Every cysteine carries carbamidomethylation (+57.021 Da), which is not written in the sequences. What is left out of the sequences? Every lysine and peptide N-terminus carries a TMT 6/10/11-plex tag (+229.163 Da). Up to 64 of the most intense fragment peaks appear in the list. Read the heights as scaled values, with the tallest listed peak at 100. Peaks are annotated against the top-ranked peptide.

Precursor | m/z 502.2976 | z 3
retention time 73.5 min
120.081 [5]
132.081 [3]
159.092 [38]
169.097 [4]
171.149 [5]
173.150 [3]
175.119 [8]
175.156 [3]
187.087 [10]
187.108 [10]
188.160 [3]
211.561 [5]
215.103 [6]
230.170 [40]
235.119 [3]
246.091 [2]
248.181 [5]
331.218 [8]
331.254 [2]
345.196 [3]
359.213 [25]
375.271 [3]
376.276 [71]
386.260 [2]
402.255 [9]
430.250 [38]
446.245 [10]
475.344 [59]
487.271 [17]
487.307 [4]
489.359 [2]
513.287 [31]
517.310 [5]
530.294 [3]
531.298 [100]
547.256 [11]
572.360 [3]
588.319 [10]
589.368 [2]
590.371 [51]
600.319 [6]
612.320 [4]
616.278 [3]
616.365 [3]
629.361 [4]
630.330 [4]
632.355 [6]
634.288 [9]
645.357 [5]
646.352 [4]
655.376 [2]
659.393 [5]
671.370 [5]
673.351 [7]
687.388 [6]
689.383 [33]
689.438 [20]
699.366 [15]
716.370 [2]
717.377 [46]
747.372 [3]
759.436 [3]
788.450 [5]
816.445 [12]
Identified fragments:
Imm-W 159.092
int VD-CO 187.108
int VD 215.103
whole tag 230.170
a_1 331.218
b_1 359.213
y_1 376.276
a_2 402.255
b_2 430.250
y_2 475.344
b_3-H2O 513.287
b_3 531.298
y_3-H2O 572.360
y_3 590.371
a_4 689.383
y_4 689.438
b_4-H2O 699.366
b_4 717.377
a_5 788.450
b_5 816.445
Interpretation: EATWVVDVK
Confidence: near certain, 99%
PTMs: only the fixed ones
Precursor error: +0.5 ppm
Share of listed intensity explained: 74%
Bonds covered: 8 of 8
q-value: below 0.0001
Protein's organism: Mus musculus
Observed mass: 1503.871 Da
Residues the ladder does not order: none

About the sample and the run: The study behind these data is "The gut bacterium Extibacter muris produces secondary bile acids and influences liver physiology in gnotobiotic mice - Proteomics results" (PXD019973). The sample material stems from Mus musculus. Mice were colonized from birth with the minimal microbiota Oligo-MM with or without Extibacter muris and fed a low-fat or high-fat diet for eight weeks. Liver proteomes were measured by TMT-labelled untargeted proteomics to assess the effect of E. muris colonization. Enzymatic digestion was performed using trypsin. Analysis was carried out on Q Exactive HF.